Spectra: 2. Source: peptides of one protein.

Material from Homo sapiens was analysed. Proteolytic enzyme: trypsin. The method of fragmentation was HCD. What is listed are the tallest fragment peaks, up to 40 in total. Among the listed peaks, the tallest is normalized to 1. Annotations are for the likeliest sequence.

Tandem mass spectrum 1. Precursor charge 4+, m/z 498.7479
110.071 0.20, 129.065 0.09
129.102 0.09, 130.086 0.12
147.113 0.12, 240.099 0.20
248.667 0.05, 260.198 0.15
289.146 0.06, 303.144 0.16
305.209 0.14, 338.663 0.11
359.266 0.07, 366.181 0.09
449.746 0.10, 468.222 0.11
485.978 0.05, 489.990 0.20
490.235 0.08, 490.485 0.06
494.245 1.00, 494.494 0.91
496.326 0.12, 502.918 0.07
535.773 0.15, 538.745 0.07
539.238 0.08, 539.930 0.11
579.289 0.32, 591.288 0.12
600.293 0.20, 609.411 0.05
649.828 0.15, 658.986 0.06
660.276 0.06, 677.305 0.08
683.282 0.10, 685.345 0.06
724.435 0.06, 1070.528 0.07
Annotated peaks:
- 147.113: y1 +K
- 260.198: y2 +L
- 359.266: y3 +V
- 496.326: y4 +H
- 248.667: y4^2
- 609.411: y5 +I
- 305.209: y5^2
- 724.435: y6 +D
- 449.746: y7^2 +C(+71.04)
- 1070.528: y9 +GD
- 535.773: y9^2
- 600.293: y10^2 +E
- 649.828: y11^2 +V
- 685.345: y12^2 +A
- 502.918: y13^3 +H
- 579.289: y15^3 +TQ
- 490.235: b9^2
- 129.102: y1-H2O
- 130.086: y1-NH3
- 591.288: y10-H2O^2
- 240.099: b2-NH3
- 468.222: b4-H2O
- 303.144: b5-H2O^2
- 677.305: b6-NH3
- 338.663: b6-H2O^2
- 538.745: b10-H2O^2
- 539.238: b10-NH3^2
- 683.282: b12-H2O^2
- 494.245: precursor-H2O^4
- 494.494: precursor-NH3^4
- 366.181: int DIH
- 110.071: imm H
Proposed sequence: QQTQHAVEGDC(+71.04)DIHVLK - 90%

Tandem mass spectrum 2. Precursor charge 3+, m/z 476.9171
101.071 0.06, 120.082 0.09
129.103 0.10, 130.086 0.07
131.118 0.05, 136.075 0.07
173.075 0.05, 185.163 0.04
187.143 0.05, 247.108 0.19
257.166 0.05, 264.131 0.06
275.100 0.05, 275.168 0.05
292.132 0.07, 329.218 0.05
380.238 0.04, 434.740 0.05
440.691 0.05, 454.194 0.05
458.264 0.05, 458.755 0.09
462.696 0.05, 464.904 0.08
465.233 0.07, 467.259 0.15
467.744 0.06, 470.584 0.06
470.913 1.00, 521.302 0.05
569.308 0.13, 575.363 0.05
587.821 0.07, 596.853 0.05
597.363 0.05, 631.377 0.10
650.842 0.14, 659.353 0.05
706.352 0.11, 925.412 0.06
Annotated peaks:
- 275.168: y2 +QK
- 631.377: y6
- 380.238: y7^2 +K
- 467.259: y8^2 +C(+71.04)
- 569.308: y10^2 +GF
- 650.842: y11^2 +Y
- 292.132: b2 +QY
- 129.103: y1-H2O
- 130.086: y1-NH3
- 458.264: y8-H2O^2
- 458.755: y8-NH3^2
- 275.100: b2-NH3
- 462.696: b8-H2O^2
- 101.071: a1
- 264.131: a2
- 470.913: precursor-H2O^3
- 120.082: imm F
- 136.075: imm Y
Proposed sequence: QYGFC(+71.04)KGSVIQK - 90%

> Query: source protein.
Alpha-2-HS-glycoprotein (AHSG, P12763, Bos taurus).

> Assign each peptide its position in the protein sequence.
QQTQHAVEGDCDIHVLK (104-120), QYGFCKGSVIQK (226-237).

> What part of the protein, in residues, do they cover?
That is 29 of 359 residues, so 8%.